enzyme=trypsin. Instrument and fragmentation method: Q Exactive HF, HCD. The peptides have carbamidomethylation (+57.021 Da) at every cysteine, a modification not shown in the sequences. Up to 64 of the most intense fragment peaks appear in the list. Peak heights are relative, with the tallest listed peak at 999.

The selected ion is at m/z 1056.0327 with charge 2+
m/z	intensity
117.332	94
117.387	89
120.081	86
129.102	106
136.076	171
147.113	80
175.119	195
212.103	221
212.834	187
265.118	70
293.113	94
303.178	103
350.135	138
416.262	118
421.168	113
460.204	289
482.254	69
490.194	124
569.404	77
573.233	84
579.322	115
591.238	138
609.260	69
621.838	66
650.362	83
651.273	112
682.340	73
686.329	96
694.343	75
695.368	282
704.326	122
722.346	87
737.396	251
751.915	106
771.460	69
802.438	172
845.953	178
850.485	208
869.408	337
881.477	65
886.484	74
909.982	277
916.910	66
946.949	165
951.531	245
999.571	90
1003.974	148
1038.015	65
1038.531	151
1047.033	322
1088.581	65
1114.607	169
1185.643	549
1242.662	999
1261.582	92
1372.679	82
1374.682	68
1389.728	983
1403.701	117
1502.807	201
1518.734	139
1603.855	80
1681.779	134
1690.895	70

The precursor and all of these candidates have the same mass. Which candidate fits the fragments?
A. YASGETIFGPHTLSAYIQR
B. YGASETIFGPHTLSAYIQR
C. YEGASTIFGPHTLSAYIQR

Result: C, YEGASTIFGPHTLSAYIQR. Count the b and y ions that match: 23 for A, 23 for B and 30 for C.

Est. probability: 99%
Marked peaks: y1 (175.119), y2 (303.178), y3 (416.262), y4 (579.322), y5 (650.362), y6 (737.396), y7 (850.485), y8 (951.531), y9 (1088.581), y10 (1185.643), y11 (1242.662), y11++ (621.838), y12 (1389.728), y12++ (695.368), y13 (1502.807), y13++ (751.915), y14 (1603.855), y14++ (802.438), y15 (1690.895), y15++ (845.953), y16++ (881.477), y17++ (909.982), b2 (293.113), b3 (350.135), b4 (421.168), b6 (609.260), b7 (722.346), b8 (869.408), b12 (1261.582), b13 (1374.682), y12-NH3 (1372.679), b5-H2O (490.194), b6-H2O (591.238), b7-H2O (704.326), a2 (265.118), a7 (694.343), parent-H2O++ (1047.033), imm F (120.081), imm Y (136.076)